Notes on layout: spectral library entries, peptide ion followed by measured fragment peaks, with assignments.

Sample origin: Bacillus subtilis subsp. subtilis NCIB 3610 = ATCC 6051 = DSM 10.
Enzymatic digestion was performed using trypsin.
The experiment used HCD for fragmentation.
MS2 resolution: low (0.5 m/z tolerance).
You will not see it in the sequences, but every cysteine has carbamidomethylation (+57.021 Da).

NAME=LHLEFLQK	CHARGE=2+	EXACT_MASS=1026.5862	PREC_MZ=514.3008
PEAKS
207.1 (I=37)
215.1 (I=100)
221.2 (I=31)
223.2 (I=26) <a2>
234.1 (I=25)
243.2 (I=32)
249.1 (I=18)
251.1 (I=79) <b2>
258.2 (I=30) <y2-17>
274.2 (I=26)
275.2 (I=19)
318.1 (I=18)
338.1 (I=31)
349.1 (I=27)
364.2 (I=21) <b3>
414.3 (I=66)
415.0 (I=19)
457.9 (I=77) <y7^2>
486.1 (I=21)
496.2 (I=33)
505.5 (I=25) <precursor-18^2>
573.2 (I=21)
577.2 (I=32)
578.2 (I=62)
579.2 (I=39)
593.2 (I=21)
601.2 (I=21)
644.3 (I=25)
672.3 (I=28)
690.3 (I=21)
701.2 (I=27)
715.3 (I=37)
757.2 (I=21)
764.3 (I=27)
777.3 (I=45) <y6>
778.3 (I=27) <y6+i>
779.3 (I=28)
785.3 (I=18)
789.3 (I=18)
917.4 (I=20)
Confidence: 99%